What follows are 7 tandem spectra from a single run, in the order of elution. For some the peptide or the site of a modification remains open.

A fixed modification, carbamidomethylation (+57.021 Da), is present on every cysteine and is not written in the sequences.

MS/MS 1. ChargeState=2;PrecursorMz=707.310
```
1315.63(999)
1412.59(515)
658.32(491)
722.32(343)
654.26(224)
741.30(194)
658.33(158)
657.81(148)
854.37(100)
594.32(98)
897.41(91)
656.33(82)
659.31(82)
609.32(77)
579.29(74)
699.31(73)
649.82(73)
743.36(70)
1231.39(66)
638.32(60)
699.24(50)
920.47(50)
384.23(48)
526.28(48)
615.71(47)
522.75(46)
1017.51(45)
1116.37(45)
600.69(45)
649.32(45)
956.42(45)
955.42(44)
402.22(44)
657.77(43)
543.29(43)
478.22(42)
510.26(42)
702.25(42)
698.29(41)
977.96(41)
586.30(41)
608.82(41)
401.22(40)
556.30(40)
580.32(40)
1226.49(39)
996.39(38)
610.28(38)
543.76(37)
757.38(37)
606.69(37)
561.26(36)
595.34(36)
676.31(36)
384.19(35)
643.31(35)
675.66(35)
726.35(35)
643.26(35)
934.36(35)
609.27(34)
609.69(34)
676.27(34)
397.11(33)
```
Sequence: SAAS[Phospho]PVVSSM[Oxidation]PER
Confidence in the match: high, 90%
Other possibilities: none
Bonds covered: 2 of 12
Source protein: Protein SON (SON, P18583)
Order not fixed by the main ion series: S1-S4, P5-V7, S8-R13
Assignments:
m/z 384.19: y3-NH3
m/z 397.11: b4
m/z 543.76: y10-H3PO4++
m/z 579.29: y11-H3PO4++
m/z 594.32: b7-H3PO4
m/z 658.32: precursor-H3PO4++
m/z 698.29: precursor-H2O++
m/z 722.32: y6
m/z 1017.51: y9

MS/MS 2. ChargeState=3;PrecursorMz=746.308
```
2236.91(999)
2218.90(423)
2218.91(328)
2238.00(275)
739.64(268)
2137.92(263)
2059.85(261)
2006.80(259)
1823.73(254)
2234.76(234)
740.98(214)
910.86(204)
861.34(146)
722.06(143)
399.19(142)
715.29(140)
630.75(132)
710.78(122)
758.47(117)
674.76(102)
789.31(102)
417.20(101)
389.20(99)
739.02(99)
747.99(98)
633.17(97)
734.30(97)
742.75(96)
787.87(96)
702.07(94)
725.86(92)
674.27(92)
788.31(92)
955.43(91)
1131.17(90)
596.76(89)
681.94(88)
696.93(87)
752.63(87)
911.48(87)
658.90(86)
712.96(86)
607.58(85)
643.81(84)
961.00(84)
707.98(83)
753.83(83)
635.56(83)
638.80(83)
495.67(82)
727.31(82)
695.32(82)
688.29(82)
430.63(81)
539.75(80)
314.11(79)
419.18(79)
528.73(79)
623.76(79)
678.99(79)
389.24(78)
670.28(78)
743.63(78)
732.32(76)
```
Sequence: TESVTSGPMSPEGSPSKS[Phospho]PS[Phospho]K
Confidence in the match: very low, 25%
Other possibilities: TESVTSGPMSPEGSPS[Phospho]KS[Phospho]PSK - very low, 20%; TESVTSGPMSPEGS[Phospho]PSKS[Phospho]PSK - very low, 15%; TESVTSGPMSPEGSPS[Phospho]KSPS[Phospho]K - very low, 15%; none of these - very low, 25%
Same sequence; the site is what is uncertain.
Assignments, assuming the first:
m/z 314.11: y2
m/z 399.19: b4-H2O
m/z 417.20: b4
m/z 630.75: y11++
m/z 674.27: y12++
m/z 695.32: y6-H3PO4
m/z 788.31: y14++
m/z 910.86: y17++
m/z 2006.80: y19
m/z 2236.91: precursor

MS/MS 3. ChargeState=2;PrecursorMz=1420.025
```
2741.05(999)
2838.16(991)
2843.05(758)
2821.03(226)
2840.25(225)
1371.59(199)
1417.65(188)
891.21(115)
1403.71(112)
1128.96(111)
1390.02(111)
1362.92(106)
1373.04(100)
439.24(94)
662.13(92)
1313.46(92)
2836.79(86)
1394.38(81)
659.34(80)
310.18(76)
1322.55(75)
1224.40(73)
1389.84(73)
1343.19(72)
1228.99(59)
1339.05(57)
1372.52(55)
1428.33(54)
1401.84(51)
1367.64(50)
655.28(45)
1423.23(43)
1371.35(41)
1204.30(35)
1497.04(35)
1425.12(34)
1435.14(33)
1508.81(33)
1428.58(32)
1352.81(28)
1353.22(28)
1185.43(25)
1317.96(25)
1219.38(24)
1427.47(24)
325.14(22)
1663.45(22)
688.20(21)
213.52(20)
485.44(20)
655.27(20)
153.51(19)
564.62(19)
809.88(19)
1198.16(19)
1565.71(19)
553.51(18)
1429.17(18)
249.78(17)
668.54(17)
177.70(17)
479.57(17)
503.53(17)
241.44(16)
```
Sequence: GLM[Oxidation]AGGRPEGQY[Phospho]S[Phospho]EDEDTDTDEYK
Confidence in the match: very low, 25%
Other possibilities: GLM[Oxidation]AGGRPEGQY[Phospho]SEDEDT[Phospho]DTDEYK - very low, 20%; GLM[Oxidation]AGGRPEGQYS[Phospho]EDEDT[Phospho]DTDEYK - very low, 15%; none of these - low, 40%
Same sequence; the site is what is uncertain.
Assignments, assuming the first:
m/z 310.18: y2
m/z 655.28: y5
m/z 659.34: b7

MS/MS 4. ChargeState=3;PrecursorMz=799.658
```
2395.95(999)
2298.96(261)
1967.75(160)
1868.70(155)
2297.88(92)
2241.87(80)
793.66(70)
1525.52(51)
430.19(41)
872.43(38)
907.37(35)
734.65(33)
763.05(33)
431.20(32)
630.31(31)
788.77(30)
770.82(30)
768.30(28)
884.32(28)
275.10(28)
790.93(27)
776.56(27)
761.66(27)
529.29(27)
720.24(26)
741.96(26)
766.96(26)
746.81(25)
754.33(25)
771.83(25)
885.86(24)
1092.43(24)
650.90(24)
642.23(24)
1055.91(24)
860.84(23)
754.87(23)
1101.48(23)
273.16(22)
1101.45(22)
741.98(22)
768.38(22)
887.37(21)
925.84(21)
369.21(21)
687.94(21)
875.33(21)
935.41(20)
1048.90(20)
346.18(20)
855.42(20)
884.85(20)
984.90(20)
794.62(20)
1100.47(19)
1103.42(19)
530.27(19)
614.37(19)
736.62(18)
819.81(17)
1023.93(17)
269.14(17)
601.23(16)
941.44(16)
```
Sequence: VGGSEVTELSGSGHDSS[Phospho]YYDDR
Confidence in the match: very low, 30%
Other possibilities: VGGSEVTELSGSGHDS[Phospho]SYYDDR - very low, 30%; VGGSEVTELSGS[Phospho]GHDSSYYDDR - very low, 15%; VGGSEVTELS[Phospho]GSGHDSSYYDDR - very low, 5%; none of these - very low, 20%
Same sequence; the site is what is uncertain.
Source protein: Bromodomain-containing protein 9 (BRD9, Q9H8M2)
Assignments, assuming the first:
m/z 430.19: b5
m/z 630.31: b7
m/z 770.82: y14-H3PO4++
m/z 793.66: precursor-H2O+++
m/z 819.81: y14++
m/z 872.43: b9
m/z 875.33: y15-H2O++
m/z 884.32: y15++
m/z 885.86: y16-H3PO4++
m/z 925.84: y16-H2O++
m/z 941.44: b10-H2O
m/z 1048.90: y18++
m/z 1092.43: y19++
m/z 1100.47: y21-H3PO4++
m/z 1525.52: y13
m/z 1868.70: y16
m/z 1967.75: y17
m/z 2297.88: y21

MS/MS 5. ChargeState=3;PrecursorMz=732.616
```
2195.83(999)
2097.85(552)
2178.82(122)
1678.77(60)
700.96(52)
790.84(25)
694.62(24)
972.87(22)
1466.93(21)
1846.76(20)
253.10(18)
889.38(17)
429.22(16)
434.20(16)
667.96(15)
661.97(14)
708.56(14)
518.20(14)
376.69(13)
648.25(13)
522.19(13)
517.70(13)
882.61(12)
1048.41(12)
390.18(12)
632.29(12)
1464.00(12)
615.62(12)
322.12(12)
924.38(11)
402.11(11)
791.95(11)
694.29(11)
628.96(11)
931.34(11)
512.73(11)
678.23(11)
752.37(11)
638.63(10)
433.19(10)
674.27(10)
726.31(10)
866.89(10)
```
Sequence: DHS[Phospho]PTPSVFNS[Phospho]DEERYR
Confidence in the match: high, 85%
Other possibilities: none of these - very low, 15%
Bonds covered: 5 of 16
Source protein: Pre-mRNA 3'-end-processing factor FIP1 (FIP1L1, Q6UN15)
Order not fixed by the main ion series: D1-V8, E13-R17
Assignments:
m/z 322.12: b3-H3PO4
m/z 376.69: y5++
m/z 434.20: y6++
m/z 517.70: y7++
m/z 518.20: y7++ iso1
m/z 648.25: y9++
m/z 752.37: y5
m/z 1048.41: b9
m/z 1678.77: y14-H3PO4
m/z 2195.83: precursor

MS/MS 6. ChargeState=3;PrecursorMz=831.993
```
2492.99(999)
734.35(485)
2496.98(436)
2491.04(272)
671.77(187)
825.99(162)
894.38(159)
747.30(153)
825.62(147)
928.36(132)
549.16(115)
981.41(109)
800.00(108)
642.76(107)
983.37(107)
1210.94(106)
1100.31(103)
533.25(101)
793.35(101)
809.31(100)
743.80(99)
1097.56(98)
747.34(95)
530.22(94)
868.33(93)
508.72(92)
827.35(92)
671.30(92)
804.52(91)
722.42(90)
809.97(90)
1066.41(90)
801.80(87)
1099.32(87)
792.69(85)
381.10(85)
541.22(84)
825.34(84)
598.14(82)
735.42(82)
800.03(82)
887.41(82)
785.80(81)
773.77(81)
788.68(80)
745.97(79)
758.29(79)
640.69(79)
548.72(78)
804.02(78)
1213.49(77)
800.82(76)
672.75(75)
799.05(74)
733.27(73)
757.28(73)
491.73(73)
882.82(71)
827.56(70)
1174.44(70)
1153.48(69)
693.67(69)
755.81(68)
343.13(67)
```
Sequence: Y[Phospho]RPDSLDGPMEGDSCPTGNSMK
Confidence in the match: high, 85%
Other possibilities: YRPDS[Phospho]LDGPMEGDSCPTGNSMK - very low, 5%
Same sequence; the site is what is uncertain.
Bonds covered: 8 of 21
Source protein: RecQ-like DNA helicase BLM (BLM, P54132)
Order not fixed by the main ion series: Y1-G8, M10-E11, P16-M21
Assignments, assuming the first:
m/z 541.22: b9++
m/z 548.72: y10++
m/z 734.35: y7
m/z 747.30: y14-NH3++
m/z 755.81: y14++
m/z 757.28: b13++
m/z 800.82: b14++
m/z 825.99: precursor-H2O+++
m/z 894.38: y8
m/z 981.41: y9
m/z 1153.48: y11
m/z 1174.44: b21++

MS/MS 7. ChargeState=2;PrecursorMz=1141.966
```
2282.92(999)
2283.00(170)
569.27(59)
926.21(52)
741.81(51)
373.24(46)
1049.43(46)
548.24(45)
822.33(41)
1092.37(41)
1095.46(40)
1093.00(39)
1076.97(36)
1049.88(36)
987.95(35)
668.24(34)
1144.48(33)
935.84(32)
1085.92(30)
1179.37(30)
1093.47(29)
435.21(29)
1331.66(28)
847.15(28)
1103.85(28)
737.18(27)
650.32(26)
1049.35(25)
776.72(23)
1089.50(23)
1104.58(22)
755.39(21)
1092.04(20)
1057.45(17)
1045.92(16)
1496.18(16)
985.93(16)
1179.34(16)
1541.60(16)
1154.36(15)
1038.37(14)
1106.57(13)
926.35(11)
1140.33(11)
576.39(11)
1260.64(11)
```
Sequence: LKLEDDS[Phospho]EESDAEFDEGFK
Confidence in the match: low, 55%
Other possibilities: LKLEDDSEES[Phospho]DAEFDEGFK - very low, 5%; none of these - low, 40%
Same sequence; the site is what is uncertain.
Assignments, assuming the first:
m/z 1057.45: y9
m/z 1144.48: y10
m/z 1541.60: b13
m/z 2282.92: precursor

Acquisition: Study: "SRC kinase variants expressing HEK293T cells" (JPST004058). The biological material was derived from Homo sapiens. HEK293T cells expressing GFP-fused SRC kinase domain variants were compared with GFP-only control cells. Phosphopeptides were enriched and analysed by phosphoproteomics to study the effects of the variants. Conditions of this sample: strain: HEK293T; material: cell lysate; extract: TiO2 phosphopeptide enrichment; genotype: GFP only (control). Proteins were digested with trypsin.